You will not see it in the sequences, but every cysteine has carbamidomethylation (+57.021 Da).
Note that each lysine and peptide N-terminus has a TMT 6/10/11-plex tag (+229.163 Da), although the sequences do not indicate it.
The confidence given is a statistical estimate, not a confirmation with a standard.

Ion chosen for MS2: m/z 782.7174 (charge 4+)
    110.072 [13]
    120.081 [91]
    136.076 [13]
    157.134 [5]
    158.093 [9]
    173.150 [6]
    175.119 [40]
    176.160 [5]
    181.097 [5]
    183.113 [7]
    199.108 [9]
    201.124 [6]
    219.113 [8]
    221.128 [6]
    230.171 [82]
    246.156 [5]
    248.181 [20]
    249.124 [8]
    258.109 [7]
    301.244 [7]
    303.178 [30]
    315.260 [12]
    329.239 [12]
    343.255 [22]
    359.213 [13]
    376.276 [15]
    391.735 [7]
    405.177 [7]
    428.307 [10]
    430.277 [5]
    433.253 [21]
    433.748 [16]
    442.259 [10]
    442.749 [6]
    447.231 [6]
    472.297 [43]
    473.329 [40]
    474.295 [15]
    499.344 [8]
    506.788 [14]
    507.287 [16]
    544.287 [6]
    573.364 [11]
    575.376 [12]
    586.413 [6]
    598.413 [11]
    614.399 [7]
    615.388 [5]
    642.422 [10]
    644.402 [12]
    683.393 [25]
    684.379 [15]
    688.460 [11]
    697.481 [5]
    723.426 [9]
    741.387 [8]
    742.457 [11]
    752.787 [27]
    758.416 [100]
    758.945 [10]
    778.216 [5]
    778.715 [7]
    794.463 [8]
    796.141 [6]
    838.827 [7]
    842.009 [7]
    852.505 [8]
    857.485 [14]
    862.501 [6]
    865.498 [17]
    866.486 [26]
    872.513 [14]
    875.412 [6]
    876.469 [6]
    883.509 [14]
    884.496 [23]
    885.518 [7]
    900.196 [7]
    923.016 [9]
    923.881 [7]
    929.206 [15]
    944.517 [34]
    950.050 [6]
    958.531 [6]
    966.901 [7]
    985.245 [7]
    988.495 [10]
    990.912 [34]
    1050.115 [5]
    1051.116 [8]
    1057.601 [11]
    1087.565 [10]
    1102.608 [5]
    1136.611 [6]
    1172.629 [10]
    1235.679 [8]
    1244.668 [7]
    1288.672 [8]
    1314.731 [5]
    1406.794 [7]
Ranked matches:
  IMVAIDKSEAAQEALKQAIALAR (secure, 99%)
Chemical formula: C130[13C]12H246N33[15N]3O39S
Neutral mass: 3126.840 Da
Peaks accounted for:
m/z 158.093: y1-NH3
m/z 175.119: y1
m/z 230.171: tag ion
m/z 246.156: y2
m/z 315.260: a1
m/z 343.255: b1
m/z 430.277: y4
m/z 474.295: b2
m/z 573.364: b3
m/z 614.399: y6
m/z 615.388: b7 2+
m/z 642.422: y10 2+
m/z 644.402: b4
m/z 723.426: b9 2+
m/z 742.457: y7
m/z 752.787: y17 3+
m/z 758.945: b10 2+
m/z 778.216: precursor-H2O 4+
m/z 794.463: b11 2+
m/z 796.141: b16 3+
m/z 838.827: b17 3+
m/z 842.009: y14 2+
m/z 852.505: y20 3+
m/z 862.501: b18 3+
m/z 872.513: b6
m/z 885.518: y21 3+
m/z 900.196: b19 3+
m/z 923.016: b13 2+
m/z 923.881: b20 3+
m/z 929.206: y22 3+
m/z 950.050: y16 2+
m/z 958.531: b14 2+
m/z 985.245: b22 3+
Probable second peptide in the scan: EIPNVTFAADLSVPTINTGR [z=3] - y4 447.231, b2 472.297, b4 683.393, y7 758.416, y8 857.485, b6 883.509, y9 944.517, y10 1057.601, y11 1172.629

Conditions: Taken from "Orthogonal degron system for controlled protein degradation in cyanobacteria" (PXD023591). Sample origin: Synechococcus elongatus PCC 7942 = FACHB-805. Conditions of this sample: strain: PCC 7942; method: TMT labelling, nanoLC-MS/MS Q Exactive HF-X, HCD DDA; mixed conditions: uninduced, 2 h induced, 4 h induced degron system (3 replicates each). Enzymatic digestion was performed using trypsin.